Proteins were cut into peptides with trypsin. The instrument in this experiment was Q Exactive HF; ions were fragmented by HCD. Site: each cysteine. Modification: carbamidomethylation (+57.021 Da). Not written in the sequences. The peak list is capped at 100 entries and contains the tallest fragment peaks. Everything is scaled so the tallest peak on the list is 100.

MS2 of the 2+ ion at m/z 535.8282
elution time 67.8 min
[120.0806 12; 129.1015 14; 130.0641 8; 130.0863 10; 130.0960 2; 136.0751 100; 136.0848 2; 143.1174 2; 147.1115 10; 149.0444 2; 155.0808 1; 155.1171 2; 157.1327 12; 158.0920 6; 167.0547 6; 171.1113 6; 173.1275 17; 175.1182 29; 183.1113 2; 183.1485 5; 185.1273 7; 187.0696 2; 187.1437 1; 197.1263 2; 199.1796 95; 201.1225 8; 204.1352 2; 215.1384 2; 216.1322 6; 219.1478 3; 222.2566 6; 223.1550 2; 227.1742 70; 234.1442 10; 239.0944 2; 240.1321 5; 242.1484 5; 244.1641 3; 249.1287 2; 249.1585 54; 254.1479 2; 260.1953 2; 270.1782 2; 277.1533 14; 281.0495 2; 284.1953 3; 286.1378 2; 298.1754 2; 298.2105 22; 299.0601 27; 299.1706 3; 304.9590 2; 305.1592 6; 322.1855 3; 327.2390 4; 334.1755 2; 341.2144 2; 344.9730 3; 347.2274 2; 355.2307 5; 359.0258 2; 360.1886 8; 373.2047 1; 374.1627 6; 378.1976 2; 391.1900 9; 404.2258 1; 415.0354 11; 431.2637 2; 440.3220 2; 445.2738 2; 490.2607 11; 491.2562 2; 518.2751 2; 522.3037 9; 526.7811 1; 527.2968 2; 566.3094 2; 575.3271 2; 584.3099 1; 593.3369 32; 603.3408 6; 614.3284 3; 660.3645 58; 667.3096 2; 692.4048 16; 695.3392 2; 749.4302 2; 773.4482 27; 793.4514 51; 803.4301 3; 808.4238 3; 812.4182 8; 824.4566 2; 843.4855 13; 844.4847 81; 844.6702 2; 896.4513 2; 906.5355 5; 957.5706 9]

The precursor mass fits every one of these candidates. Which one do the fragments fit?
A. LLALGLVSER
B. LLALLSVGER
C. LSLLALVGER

Answer: A (LLALGLVSER). Matches among the b and y ions: 10 for A, 7 for B and 3 for C.

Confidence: almost certain, 99%
Annotation: {"y1": 175.12, "y3": 391.19, "y4": 490.26, "y5": 603.34, "y6": 660.36, "y7": 773.45, "y8": 844.48, "y9": 957.57, "b2": 227.17, "b3": 298.21, "y1-NH3": 158.09, "y3-NH3": 374.16, "a2": 199.18, "int(LG-CO)": 143.12, "int(LA-CO)": 157.13, "int(LG)": 171.11, "int(LA)": 185.13, "int(ALG)": 242.15, "int(GLV)": 270.18, "int(LGL)": 284.20, "int(LALG)": 355.23}